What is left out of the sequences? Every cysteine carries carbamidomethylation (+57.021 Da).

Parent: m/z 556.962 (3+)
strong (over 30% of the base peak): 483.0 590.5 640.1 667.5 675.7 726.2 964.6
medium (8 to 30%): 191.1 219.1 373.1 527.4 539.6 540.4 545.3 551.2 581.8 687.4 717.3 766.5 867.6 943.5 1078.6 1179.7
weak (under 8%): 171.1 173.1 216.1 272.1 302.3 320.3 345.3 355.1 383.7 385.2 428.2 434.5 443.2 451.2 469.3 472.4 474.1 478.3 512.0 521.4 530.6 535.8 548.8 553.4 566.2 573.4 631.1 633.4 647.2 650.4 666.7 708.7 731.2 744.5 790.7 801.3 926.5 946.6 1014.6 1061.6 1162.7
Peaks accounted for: 191.1: a2, 219.1: b2, 302.3: b3-H2O, 320.3: b3, 383.7: y6++, 434.5: y7++, 472.4: b5-H2O, 483.0: y8++, 539.6: y9++, 551.2: precursor-H2O+++, 553.4: y4, 573.4: b6-H2O, 590.5: y10++, 640.1: y11++, 650.4: y5-NH3, 667.5: y5, 675.7: y12++, 687.4: b7-H2O, 726.2: y13++, 766.5: y6, 867.6: y7, 946.6: y8-H2O, 964.6: y8, 1061.6: y9-NH3, 1078.6: y9, 1179.7: y10
Match: AFTAVTNPTVNSYKR
Probability correct: 99%
Other possibilities: n/a
Modifications: none
Theoretical neutral mass: 1667.8631 Da
Explained intensity: 70%
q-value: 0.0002
Stretches of unproven order: A1-F2, S12-R15

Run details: Sample details: run type: fraction series; organism: Candidatus Nanohaloarchaeum antarcticus with Halorubrum lacusprofundi (enrichment co-culture); material: cells (whole cell protein extract); extract: SDS-PAGE gel slice, in-gel trypsin digest; fraction: gel slice 52-95 kDa. The proteins were cleaved with trypsin. Acquisition instrument: Orbitrap Fusion Lumos. Fragment masses are of low resolution, good to about 0.5 m/z.